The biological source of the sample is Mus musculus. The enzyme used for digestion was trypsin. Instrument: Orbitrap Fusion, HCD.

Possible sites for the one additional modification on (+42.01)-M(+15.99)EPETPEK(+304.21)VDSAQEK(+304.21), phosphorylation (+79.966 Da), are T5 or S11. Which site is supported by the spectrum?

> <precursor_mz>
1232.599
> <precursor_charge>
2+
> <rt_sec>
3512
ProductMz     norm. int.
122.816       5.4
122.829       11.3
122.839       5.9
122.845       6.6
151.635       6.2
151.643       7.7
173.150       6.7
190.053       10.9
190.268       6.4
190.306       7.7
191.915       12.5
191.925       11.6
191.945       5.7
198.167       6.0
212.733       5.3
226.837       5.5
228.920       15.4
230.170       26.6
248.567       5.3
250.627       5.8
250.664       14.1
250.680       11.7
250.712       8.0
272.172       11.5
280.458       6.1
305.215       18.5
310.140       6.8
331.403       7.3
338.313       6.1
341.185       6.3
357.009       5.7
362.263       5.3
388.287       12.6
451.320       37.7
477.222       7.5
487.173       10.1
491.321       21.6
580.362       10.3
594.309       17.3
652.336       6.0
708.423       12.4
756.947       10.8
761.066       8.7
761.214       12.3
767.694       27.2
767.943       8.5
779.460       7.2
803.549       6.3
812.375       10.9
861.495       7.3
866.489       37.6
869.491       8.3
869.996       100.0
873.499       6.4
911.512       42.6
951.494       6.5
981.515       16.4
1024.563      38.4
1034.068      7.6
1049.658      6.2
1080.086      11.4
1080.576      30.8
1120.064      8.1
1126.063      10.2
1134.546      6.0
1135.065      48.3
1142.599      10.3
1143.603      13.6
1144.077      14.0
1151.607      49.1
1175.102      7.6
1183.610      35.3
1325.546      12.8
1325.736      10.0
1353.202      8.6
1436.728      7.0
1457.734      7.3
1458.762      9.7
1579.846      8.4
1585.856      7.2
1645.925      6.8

y5 at 866.489, y10(2+) at 869.996 and y7 at 1080.576 will fit T5 but will not fit S11. The answer is T5, corresponding to (+42.01)-M(+15.99)EPET(+79.97)PEK(+304.21)VDSAQEK(+304.21).

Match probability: 99%
Interpreted peaks: 869.996 y10(2+), 911.512 y11-98(2+), 1024.563 y13-98(2+), 451.320 y1, 866.489 y5, 1183.610 precursor-98(2+), 1080.576 y7, 305.215 intact tag, 981.515 y6, 708.423 y3, 190.053 b1, 756.947 y8(2+), 580.362 y2, 779.460 y4, 951.494 y11-18(2+), 873.499 internal PEK(+304.21)VD